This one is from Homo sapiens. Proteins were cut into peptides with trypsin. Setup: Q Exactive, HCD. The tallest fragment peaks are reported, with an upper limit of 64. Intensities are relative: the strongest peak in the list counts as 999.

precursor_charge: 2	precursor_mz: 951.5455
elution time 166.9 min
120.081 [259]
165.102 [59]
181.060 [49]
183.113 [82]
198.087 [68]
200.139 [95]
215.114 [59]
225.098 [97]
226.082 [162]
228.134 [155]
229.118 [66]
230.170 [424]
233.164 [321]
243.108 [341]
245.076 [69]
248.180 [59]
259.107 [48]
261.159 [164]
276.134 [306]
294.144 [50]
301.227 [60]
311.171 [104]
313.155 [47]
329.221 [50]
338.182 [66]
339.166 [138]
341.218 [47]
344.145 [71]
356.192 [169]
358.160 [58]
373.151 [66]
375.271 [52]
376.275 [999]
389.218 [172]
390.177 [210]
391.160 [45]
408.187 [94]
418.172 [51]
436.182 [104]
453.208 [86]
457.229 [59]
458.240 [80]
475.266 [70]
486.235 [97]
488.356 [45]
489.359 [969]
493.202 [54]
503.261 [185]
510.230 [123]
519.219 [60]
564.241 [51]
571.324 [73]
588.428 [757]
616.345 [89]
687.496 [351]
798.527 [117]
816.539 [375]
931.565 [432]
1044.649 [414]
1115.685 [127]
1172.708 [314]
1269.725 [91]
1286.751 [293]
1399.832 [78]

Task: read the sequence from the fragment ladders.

Precursor neutral mass is 1901.076 Da (m/z 951.5455, charge state 2+).

Stepping through the y ions from the C-terminus, beginning from water plus a proton (19.018):
y1 376.275: +357.257 = K(+229.16)
y2 489.359: +113.084 = L/I
y3 588.428: +99.069 = V
y4 687.496: +99.068 = V
y5 816.539: +129.043 = E
y6 931.565: +115.026 = D
y7 1044.649: +113.084 = L/I
y8 1115.685: +71.036 = A
y9 1172.708: +57.023 = G
y10 1286.751: +114.043 = N
y11 1399.832: +113.081 = L/I
From the last y ion to the whole peptide (MH+): 502.25 = a gap, left open

The b ions, taken from the N-terminus, build up from a proton (1.007):
b2 261.159: +260.152 = tentatively F + L/I, order unknown
b3 389.218: +128.059 = Q
b4 503.261: +114.043 = N
b5 616.345: +113.084 = L/I

The steps fix [260.152 Da]QNLNGALDEVVLK[+229.1629], where a mass stands for residues that they leave open. I and L are not distinguished.

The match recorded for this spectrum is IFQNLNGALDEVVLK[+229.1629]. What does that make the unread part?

Gap 260.152 -> IF (260.152)
Its calculated mass is 1901.083 Da, and the precursor gives 1901.076.

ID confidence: confident, 99%
Ion assignments:
376.28  y1
489.36  y2
588.43  y3
687.50  y4
816.54  y5
931.57  y6
1044.65  y7
1115.69  y8
1172.71  y9
1286.75  y10
1399.83  y11
261.16  b2
389.22  b3
503.26  b4
616.35  b5
798.53  y5-H2O
1269.73  y10-NH3
486.24  b4-NH3
233.16  a2
475.27  a4
200.14  internal-NL-CO
215.11  internal-QN-CO
228.13  internal-NL
229.12  internal-LD
243.11  internal-QN
245.08  internal-DE
276.13  internal-FQ
344.15  internal-DEV
356.19  internal-QNL
358.16  internal-LDE
390.18  internal-FQN
457.23  internal-LDEV
120.08  imm F
230.17  intact tag